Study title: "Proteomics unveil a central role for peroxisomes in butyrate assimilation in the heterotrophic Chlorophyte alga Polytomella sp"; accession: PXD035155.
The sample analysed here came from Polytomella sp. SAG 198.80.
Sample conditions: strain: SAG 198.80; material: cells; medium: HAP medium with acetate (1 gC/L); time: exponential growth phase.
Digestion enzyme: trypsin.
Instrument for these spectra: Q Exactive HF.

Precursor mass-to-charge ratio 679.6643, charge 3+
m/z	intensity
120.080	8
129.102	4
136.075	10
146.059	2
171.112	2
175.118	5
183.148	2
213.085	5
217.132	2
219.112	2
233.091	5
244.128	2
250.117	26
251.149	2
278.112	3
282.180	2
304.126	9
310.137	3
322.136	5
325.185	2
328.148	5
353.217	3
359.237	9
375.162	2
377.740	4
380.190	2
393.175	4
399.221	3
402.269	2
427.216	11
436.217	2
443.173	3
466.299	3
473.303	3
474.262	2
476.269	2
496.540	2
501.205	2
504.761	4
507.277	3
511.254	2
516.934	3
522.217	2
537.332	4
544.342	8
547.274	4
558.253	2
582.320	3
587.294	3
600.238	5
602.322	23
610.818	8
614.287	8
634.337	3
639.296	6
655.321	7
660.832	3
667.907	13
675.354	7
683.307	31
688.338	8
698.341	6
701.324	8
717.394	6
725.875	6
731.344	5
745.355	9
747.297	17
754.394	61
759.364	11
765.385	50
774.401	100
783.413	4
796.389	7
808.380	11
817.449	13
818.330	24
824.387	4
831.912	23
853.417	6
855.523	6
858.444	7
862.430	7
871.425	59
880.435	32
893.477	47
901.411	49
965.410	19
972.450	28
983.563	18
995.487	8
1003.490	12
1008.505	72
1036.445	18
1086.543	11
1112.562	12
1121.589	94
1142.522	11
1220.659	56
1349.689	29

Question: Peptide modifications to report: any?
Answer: No, there is none to report.

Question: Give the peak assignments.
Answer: 136.075: imm Y | 175.118: y1 | 213.085: internal-PD | 244.128: internal-DK | 250.117: a2 | 278.112: b2 | 310.137: internal-PDP | 328.148: internal-PTE | 359.237: y3 | 375.162: b3 | 427.216: internal-PTEV | 443.173: internal-DPTE | 474.262: y4 | 504.761: y9++ | 587.294: y16+++ | 602.322: y6 | 639.296: internal-PDPTEV | 655.321: internal-PTEVID | 675.354: y12++ | 725.875: y13++ | 765.385: y7 | 774.401: y14++ | 831.912: y15++ | 871.425: y16-H2O++ | 880.435: y16++ | 893.477: y8 | 1008.505: y9 | 1121.589: y10 | 1220.659: y11 | 1349.689: y12

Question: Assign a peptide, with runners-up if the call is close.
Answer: NYPDPTEVIDKYGADALR
Estimated confidence: 99%
Likely interfering peptide: SSFAFAFYM[+15.9949]DR, charge 2, m/z 679.29; its peaks: 322.136: b3 | 393.175: b4 | 600.238: y4 | 965.410: y7 | 1036.445: y8